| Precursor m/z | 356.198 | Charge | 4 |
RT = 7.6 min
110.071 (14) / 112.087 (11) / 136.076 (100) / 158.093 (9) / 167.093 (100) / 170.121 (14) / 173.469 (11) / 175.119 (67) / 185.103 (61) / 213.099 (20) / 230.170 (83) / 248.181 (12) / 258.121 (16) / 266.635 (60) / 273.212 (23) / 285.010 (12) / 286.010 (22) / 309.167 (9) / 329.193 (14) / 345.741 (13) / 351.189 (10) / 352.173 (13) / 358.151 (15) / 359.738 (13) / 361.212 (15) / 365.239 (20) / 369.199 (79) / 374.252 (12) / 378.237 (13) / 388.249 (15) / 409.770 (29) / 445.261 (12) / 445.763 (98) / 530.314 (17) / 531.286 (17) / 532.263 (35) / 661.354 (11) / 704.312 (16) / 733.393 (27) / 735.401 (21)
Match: [TMT6plex]-MK[TMT6plex]GDYH[Carbamidomethyl]R
Match probability: 90%
PTMs: a TMT 6/10/11-plex tag on the N-terminus, a TMT 6/10/11-plex tag on K2 and carbamidomethylation on H6; Theoretical neutral mass: 1420.7651 Da; Backbone bonds with an ion: 6 of 6; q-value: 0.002; Precursor neutral mass: 1420.763 Da
Explained peaks: y1 175.12, y2 369.20, y2^2 185.10, y3 532.26, y3^2 266.64, y5 704.31, y6^2 531.29, b1 361.21, b2^2 359.74, b3^2 388.25, b4^2 445.76, y1-NH3 158.09, y2-H2O 351.19, y2-NH3 352.17, y3-NH3^2 258.12, internal-YH[Carbamidomethyl] 358.15, internal-K[TMT6plex]GD 530.31, immonium H 110.07, immonium R-NH3 112.09, immonium Y 136.08, intact tag 230.17

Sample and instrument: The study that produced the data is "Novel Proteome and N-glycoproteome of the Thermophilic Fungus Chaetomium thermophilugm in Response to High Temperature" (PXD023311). Sample origin: Thermochaetoides thermophila. The sample: strain: CGMCC 3.17990; material: mycelium; medium: CCM medium; time: 3 days growth; temperature: 30, 50 and 55 °C mixed in one TMT set; fraction: 15. The digesting enzyme was trypsin. Instrument and fragmentation method: Q Exactive Plus, HCD.